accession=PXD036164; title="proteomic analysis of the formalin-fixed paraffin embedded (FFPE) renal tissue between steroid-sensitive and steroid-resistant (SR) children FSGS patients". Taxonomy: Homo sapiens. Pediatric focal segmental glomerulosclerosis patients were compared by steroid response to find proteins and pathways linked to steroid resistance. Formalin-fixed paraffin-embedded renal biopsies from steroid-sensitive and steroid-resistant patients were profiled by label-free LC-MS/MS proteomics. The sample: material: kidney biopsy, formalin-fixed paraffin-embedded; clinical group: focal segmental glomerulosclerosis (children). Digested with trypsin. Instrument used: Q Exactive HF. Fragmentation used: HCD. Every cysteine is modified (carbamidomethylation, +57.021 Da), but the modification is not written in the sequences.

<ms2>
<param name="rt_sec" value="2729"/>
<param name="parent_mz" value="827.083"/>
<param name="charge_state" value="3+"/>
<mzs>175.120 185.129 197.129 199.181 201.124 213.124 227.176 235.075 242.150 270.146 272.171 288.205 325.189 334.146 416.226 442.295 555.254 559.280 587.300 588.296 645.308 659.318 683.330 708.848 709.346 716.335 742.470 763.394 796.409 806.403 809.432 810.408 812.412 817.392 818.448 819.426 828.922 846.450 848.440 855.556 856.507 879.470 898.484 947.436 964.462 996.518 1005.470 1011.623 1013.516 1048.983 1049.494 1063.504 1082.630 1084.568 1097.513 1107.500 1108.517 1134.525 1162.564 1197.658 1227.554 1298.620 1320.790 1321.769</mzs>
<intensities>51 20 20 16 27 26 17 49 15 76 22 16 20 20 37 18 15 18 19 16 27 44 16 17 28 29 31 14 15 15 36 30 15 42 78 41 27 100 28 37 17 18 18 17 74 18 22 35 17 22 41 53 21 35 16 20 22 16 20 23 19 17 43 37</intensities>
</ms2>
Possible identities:
  [+27.9949]-ALGISPFHEHAEVVFTANDSGPR: 0.85
Modified residues: formylation on the N-terminus
Formula: C110H163N31O35
Share of listed intensity explained: 36%
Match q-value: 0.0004
Source protein: Transthyretin (TTR, P02766)
Location: 101-123
Precursor neutral mass: 2478.227 Da
Order taken from the database: A1-L2, P6-H10, A11-E12, N18-D19, S20-G21
Annotated peaks: y1 = 175.120; a2 = 185.129; b2 = 213.124; a3 = 242.150; b3 = 270.146; y2 = 272.171; y4 = 416.226; b10^2 = 559.280; y6 = 645.308; b12^2 = 659.318; b13^2 = 708.848; b13^2 13C = 709.346; y7 = 716.335; y8 = 817.392; y9-NH3 = 947.436; y9 = 964.462; y18^2 = 1005.470; y19^2 = 1048.983; y10 = 1063.504; y11 = 1162.564